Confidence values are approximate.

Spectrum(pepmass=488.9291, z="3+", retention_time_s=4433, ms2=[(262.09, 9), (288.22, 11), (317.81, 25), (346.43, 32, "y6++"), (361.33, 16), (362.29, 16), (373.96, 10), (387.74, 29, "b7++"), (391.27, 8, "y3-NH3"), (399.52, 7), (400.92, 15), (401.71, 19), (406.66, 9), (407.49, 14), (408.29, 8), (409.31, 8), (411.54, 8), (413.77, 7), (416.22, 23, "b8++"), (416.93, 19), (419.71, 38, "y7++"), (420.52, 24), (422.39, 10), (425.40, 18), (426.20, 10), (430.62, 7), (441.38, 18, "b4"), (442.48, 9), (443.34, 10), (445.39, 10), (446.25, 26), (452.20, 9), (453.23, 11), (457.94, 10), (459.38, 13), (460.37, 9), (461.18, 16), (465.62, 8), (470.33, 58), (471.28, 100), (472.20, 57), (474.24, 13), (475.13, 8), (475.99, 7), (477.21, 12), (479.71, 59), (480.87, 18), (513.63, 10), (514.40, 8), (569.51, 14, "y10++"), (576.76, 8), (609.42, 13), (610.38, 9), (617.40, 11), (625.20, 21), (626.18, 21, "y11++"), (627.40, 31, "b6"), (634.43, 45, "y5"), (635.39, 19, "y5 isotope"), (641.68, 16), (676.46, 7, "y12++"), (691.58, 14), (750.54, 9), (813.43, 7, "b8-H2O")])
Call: LTIIGEFGPENFK
Match probability: 99%
Runners-up: nothing close
Modifications: none
Chemical formula: C69H105N15O20
Calculated mass: 1463.7660 Da
Error: -0.4 ppm
Intensity explained: 26%
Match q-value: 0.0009
Observed mass: 1463.765 Da
Stretches of unproven order: G5-E6, P9-K13

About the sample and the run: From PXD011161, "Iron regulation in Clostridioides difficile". The biological material was derived from Clostridioides difficile 050-P50-2011. Proteolysis: trypsin. Recorded with CID fragmentation (instrument: LTQ Orbitrap Elite). Fragments were measured at unit resolution, so match them within 0.5 m/z.